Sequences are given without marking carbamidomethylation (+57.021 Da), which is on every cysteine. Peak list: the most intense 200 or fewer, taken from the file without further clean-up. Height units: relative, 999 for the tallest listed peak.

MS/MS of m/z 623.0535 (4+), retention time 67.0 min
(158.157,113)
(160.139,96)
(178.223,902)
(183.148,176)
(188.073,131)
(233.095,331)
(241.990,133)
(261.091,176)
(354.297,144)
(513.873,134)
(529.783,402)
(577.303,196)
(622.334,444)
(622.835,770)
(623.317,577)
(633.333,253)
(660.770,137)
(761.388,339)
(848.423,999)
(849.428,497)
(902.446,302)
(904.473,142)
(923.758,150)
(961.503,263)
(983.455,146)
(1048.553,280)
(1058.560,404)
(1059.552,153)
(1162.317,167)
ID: MEGLECHVFIGGTPLSQDK[+114.0429]TR
Match probability: 0.90
Molecular formula: C105H169N31O35S2
Precursor mass error: +0.4 ppm
Explained intensity: 41%
Bonds covered: 6 of 20
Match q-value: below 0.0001
Species: Homo sapiens
Observed mass: 2488.185 Da
Residues whose order the peaks leave open: M1-E2, G3-T13, D18-R21
Fragment annotation: a2 = 233.10 | b2 = 261.09 | y8²⁺ = 529.78 | y4 = 633.33 | y5 = 761.39 | y6 = 848.42 | y6 M+1 = 849.43 | y7 = 961.50 | y8 = 1058.56

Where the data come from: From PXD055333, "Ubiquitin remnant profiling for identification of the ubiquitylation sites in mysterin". The sample was obtained from Homo sapiens. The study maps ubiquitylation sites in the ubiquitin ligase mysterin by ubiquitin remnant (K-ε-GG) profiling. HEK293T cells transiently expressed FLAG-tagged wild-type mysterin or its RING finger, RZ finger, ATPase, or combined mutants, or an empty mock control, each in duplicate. The sample: strain: HEK293T; material: cells; genotype: mysterin RING finger mutant (H4014N) overexpression; extract: K-ε-GG ubiquitin remnant peptide enrichment. For digestion, trypsin was used. Mass spectrometer Orbitrap Fusion Lumos, fragmentation HCD.